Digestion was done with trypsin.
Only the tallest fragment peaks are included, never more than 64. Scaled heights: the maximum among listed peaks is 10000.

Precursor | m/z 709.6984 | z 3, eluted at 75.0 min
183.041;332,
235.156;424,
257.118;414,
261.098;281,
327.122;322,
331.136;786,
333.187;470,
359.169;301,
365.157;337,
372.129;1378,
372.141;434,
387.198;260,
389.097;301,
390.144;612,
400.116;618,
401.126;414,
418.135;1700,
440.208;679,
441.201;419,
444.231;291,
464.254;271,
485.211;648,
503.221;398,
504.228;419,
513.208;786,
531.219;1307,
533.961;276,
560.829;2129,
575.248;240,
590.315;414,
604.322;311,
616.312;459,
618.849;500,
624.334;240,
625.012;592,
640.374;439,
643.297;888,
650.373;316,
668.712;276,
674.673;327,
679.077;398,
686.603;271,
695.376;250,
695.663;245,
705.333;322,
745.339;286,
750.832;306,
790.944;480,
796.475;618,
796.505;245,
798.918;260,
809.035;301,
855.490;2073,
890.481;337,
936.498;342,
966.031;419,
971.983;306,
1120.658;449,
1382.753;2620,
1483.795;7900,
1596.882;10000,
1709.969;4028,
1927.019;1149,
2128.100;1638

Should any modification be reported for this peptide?
Yes. On the peptide: carbamidomethylation on C4.

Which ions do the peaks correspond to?
333.187 (y2); 640.374 (y5); 796.475 (y6); 1120.658 (y9); 560.829 (y9²⁺); 1382.753 (y11); 1483.795 (y12); 1596.882 (y13); 1709.969 (y14); 855.490 (y14²⁺); 1927.019 (y16); 418.135 (b4); 531.219 (b5); 745.339 (b7); 513.208 (b5-H2O); 390.144 (a4); 440.208 (internal DPNL)

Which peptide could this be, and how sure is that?
- EAGC[Carbamidomethyl]IITFDPNLRPPLWK | confident, 99%

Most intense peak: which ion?
It is y13 at m/z 1596.882: the last 13 residues (ITFDPNLRPPLWK), charge 1+.

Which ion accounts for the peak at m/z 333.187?
The identity of the m/z 333.187 peak is y2: the last 2 residues (WK), charge 1+.

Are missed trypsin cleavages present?
No, none.